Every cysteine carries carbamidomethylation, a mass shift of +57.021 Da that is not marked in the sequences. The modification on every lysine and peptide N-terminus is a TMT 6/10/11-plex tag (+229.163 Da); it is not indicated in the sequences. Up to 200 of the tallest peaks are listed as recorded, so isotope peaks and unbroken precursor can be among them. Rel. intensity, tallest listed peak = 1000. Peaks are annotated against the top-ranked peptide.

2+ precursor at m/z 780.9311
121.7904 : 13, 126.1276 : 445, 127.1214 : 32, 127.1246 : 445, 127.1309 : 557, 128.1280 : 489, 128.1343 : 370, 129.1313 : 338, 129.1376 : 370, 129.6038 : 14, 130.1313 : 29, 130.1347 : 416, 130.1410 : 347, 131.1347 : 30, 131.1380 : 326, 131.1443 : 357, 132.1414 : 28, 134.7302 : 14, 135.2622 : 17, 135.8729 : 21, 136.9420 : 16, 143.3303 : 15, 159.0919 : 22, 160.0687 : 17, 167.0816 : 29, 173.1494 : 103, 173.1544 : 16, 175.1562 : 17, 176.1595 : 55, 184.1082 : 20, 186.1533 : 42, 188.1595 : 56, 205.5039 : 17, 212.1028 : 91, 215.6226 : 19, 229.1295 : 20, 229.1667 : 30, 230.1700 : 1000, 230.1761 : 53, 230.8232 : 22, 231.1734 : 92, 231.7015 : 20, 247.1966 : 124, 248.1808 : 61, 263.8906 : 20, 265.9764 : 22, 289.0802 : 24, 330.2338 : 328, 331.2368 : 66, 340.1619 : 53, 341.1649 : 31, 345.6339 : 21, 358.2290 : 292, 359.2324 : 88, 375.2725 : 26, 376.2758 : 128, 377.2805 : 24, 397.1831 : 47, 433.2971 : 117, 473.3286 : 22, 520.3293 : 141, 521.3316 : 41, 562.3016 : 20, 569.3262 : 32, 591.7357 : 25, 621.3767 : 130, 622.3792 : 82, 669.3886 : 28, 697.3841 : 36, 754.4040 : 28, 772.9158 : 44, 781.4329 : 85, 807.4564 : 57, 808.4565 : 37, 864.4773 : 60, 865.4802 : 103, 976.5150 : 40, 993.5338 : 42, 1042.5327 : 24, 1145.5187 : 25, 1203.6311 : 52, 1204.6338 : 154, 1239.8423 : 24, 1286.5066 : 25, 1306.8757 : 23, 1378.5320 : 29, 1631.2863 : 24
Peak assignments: 126.1276: reporter ion; 127.1214: reporter ion; 127.1246: reporter ion; 127.1309: reporter ion; 128.1280: reporter ion; 128.1343: reporter ion; 129.1313: reporter ion; 129.1376: reporter ion; 130.1313: reporter ion; 130.1347: reporter ion; 130.1410: reporter ion; 131.1347: reporter ion; 131.1380: reporter ion; 131.1443: reporter ion; 132.1414: reporter ion iso1; 159.0919: imm. W; 230.1700: intact tag; 231.1734: intact tag iso1; 330.2338: a1+; 331.2368: a1+ iso1; 340.1619: int. PNQ; 358.2290: b1+; 359.2324: b1+ iso1; 376.2758: y1+; 377.2805: y1+ iso1; 397.1831: int. PNQG; 433.2971: y2+; 520.3293: y3+; 521.3316: y3+ iso1; 569.3262: b3+; 621.3767: y4+; 622.3792: y4+ iso1; 669.3886: a4+; 697.3841: b4+; 754.4040: b5+; 807.4564: y5+; 808.4565: y5+ iso1; 864.4773: y6+; 1203.6311: y9+
Candidate: QPNQGWTSGK
ID confidence: 0.99
Alternative assignments: none
Mods: only the fixed ones | Calculated monoisotopic mass: 1559.8462 Da | Precursor error: +0.9 ppm | Residues whose order the peaks leave open: P2-N3

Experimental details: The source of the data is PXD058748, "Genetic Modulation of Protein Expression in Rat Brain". Organism: Rattus norvegicus. Conditions of this sample: material: whole brain. Proteins were digested with trypsin. Mass spectrometer: Orbitrap Fusion. Fragmentation method: HCD.